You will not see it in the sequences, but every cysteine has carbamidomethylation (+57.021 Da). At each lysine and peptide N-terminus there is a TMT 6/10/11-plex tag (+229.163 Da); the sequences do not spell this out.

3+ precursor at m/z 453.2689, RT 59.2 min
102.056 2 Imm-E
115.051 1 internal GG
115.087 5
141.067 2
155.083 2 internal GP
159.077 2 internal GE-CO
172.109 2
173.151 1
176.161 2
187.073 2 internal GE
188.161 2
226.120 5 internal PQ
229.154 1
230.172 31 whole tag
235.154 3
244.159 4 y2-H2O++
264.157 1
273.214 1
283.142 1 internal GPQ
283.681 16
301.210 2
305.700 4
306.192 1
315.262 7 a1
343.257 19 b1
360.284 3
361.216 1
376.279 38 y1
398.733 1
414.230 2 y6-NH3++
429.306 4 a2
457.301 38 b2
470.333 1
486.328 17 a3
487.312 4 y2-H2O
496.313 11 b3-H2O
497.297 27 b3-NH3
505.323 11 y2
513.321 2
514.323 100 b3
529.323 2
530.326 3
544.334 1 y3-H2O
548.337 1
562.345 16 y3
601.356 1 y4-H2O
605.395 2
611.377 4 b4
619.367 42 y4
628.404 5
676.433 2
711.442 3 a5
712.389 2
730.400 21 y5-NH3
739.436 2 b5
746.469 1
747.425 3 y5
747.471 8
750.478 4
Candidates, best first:
* LNGPQGGEK [secure]
Molecular formula: C53[13C]8H102N14[15N]2O18
Calculated monoisotopic mass: 1356.7767 Da
Precursor error: +6.0 ppm
Cleavages seen: 8 of 8
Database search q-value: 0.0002
Species: Desulfitobacterium hafniense
Measured neutral mass: 1356.785 Da

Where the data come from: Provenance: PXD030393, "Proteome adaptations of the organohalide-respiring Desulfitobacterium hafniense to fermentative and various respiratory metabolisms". Organism: Desulfitobacterium hafniense DCB-2. The sample: strain: DCB-2; material: cells; extract: OFF-Gel peptide fraction; fraction: 07. Cleaved with trypsin. The instrument was Orbitrap Fusion Lumos, and the fragmentation method was HCD.